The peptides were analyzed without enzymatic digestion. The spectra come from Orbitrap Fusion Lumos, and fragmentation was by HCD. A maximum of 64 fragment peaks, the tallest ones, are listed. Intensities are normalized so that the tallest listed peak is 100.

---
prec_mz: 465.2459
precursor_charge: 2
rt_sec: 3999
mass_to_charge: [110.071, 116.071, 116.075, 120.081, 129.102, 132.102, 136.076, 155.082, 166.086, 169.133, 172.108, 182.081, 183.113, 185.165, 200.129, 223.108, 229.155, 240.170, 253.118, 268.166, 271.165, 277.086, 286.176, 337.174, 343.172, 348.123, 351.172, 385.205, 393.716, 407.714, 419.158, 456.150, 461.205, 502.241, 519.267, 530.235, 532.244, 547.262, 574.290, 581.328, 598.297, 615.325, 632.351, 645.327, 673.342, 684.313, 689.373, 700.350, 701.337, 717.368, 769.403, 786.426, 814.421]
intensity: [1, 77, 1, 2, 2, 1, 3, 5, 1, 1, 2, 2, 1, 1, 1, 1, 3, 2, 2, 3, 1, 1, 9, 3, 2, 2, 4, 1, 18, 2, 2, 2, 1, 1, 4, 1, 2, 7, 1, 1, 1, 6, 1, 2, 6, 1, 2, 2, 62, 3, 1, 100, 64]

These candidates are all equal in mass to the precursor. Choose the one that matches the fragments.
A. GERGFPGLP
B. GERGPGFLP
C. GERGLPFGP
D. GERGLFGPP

(A)
The matched b and y ions number 9 for A, 7 for B, 4 for C and 5 for D.

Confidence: 0.95
Marked peaks: {"116.07": "y1", "120.08": "Imm-F", "155.08": "int. PG", "229.16": "y2", "268.17": "y3-H2O", "286.18": "y3", "343.17": "b3", "351.17": "b7^2+", "407.71": "b8^2+", "519.27": "a5", "530.24": "b5-NH3", "547.26": "b5", "673.34": "a7", "684.31": "b7-NH3", "701.34": "b7", "786.43": "a8", "814.42": "b8"}